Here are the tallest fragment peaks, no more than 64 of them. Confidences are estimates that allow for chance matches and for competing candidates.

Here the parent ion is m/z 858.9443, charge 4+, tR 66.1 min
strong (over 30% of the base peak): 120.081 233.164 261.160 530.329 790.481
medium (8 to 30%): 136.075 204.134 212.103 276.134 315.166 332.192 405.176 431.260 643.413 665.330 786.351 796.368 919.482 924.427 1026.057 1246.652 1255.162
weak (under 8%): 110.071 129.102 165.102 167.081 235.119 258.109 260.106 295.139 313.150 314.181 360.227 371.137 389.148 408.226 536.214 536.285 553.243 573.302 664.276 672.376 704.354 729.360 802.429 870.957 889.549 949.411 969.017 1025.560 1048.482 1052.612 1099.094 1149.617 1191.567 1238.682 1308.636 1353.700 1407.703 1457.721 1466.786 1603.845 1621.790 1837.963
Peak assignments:
120.081  immonium F
233.164  a2
261.160  b2
790.481  y7
530.329  y5
431.260  y4
919.482  y16^2+
643.413  y6
136.075  immonium Y
332.192  y3
276.134  FQ internal
212.103  PN internal
665.330  b5
405.176  FQE internal
1255.162  y22^2+
924.427  b7
204.134  y2
315.166  y3-NH3
1246.652  y22-NH3^2+
796.368  b6
1026.057  y18^2+ M+1
389.148  QEM internal
1837.963  y16
313.150  PNT internal
1099.094  y19^2+
295.139  PNT-H2O internal
258.109  QE internal
870.957  y15^2+
314.181  y3-H2O
802.429  y14^2+
235.119  PH internal
889.549  y8
1149.617  y20^2+
969.017  y17^2+
1466.786  y13
260.106  MQ internal
1353.700  y12
360.227  FLV internal
536.285  b4
573.302  PNTFL internal
1025.560  y18^2+
408.226  b3
110.071  immonium H
1603.845  y14
1238.682  y11
536.214  FQEM internal
371.137  QEM-H2O internal
1052.612  y9
129.102  y1-H2O
Peptide candidates:
1. FLFQEMQPNTFLVPHHLDADYVFLVVQGK - very strong, 99%
Mods: none; Elemental formula: C163H238N38O42S; Bond coverage: 24 of 28; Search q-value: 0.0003; Taxon: Brassica napus; Observed mass: 3431.748 Da; Order not shown by the fragments: F1-L2, P8-N9, A19-D20, G28-K29

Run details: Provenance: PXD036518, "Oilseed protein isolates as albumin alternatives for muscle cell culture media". Conditions of this sample: organism: Brassica napus; material: rapeseed protein isolate; extract: alkaline extraction, acid precipitation, soluble at pH 7.2, ultrafiltration 3 kDa. Enzyme: trypsin. Instrument = Orbitrap Exploris 480; fragmentation = HCD.